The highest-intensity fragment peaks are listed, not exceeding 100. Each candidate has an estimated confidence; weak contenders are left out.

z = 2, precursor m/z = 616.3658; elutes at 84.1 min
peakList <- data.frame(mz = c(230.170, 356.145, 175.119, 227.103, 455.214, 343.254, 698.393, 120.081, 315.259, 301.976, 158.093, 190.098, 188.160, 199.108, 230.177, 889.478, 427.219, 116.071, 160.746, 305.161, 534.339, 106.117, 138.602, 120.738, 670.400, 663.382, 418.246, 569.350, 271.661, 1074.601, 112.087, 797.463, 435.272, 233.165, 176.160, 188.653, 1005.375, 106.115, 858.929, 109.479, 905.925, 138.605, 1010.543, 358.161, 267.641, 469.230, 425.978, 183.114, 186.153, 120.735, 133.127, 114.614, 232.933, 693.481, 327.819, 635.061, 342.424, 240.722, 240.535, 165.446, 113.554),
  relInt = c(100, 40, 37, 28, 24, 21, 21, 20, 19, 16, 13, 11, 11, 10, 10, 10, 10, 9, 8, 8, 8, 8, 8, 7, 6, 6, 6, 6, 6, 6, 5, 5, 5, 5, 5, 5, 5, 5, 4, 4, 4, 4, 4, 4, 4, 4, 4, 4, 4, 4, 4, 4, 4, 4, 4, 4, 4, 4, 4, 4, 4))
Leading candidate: [TMT6plex]-LPEEVLFR (prob. 98%)
Elemental formula: C55[13C]4H95N12[15N]O15; Calculated monoisotopic mass: 1230.7175 Da; Precursor mass error: -0.4 ppm; Intensity explained: 59%; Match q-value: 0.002; Protein's organism: Drosophila melanogaster
Ion assignments: immonium R-NH3 (112.087), immonium F (120.081), y1-NH3 (158.093), y1 (175.119), tag ion (230.170), y2-NH3 (305.161), a1 (315.259), b1 (343.254), internal-PEE (356.145), internal-EEV (358.161), y3-NH3 (418.246), y3 (435.272), internal-PEEV (455.214), y4 (534.339), b3 (569.350), y5 (663.382), a4 (670.400), b4 (698.393), b5 (797.463), y7 (889.478)

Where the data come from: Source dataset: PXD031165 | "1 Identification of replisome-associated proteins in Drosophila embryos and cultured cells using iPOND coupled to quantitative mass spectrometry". The material is from Drosophila melanogaster. Conditions of this sample: material: whole embryos; time: 3-5 h after egg laying (post-MZT); extract: iPOND streptavidin pull-down of EdU-labelled nascent chromatin; multiplexed conditions: EdU pulse and thymidine chase replicates. Proteolysis was carried out with trypsin. MS/MS fragmentation: HCD.